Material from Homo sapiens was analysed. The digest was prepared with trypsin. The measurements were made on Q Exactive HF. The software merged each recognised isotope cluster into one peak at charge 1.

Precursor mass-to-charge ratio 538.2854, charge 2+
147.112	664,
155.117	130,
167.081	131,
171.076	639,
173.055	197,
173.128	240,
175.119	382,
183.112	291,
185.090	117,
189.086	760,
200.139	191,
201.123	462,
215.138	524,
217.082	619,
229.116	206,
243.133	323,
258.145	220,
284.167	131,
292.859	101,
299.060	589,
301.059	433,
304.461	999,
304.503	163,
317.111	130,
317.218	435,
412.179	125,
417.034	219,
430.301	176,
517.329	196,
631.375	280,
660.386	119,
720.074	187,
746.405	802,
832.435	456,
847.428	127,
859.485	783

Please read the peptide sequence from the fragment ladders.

A neutral mass of 1074.556 Da follows from the precursor at m/z 538.2854 with charge 2+.

The y-ion series, read from the C-terminus, with a start of 19.018 (water plus a proton):
y1 147.112: +128.094 = K
y3 317.218: +170.106 = possibly A + V, or G + L/I (order not shown)
y4 430.301: +113.083 = L/I
y5 517.329: +87.028 = S
y6 631.375: +114.046 = N
y7 746.405: +115.030 = D
y8 859.485: +113.080 = L/I
Mass difference, last y ion to MH+: 216.08 = possibly C + L/I, or D + T, or E + S (order not shown)

Sequence with mass gaps: <216.08>LDNSL<170.106>K. L stands for leucine or isoleucine, which have the same mass.

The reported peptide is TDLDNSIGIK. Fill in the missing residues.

- TD: calculated 216.075, observed 216.08
- GI: calculated 170.106, observed 170.106
The peptide's calculated mass is 1074.556 Da.

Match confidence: near certain
What each peak is: {"y7": 746.405, "y8": 859.485, "a2": 189.086, "y1": 147.112, "b2": 217.082, "y3": 317.218, "y6": 631.375, "internal SIG": 258.145, "y5": 517.329, "y4": 430.301, "internal DNS": 317.111}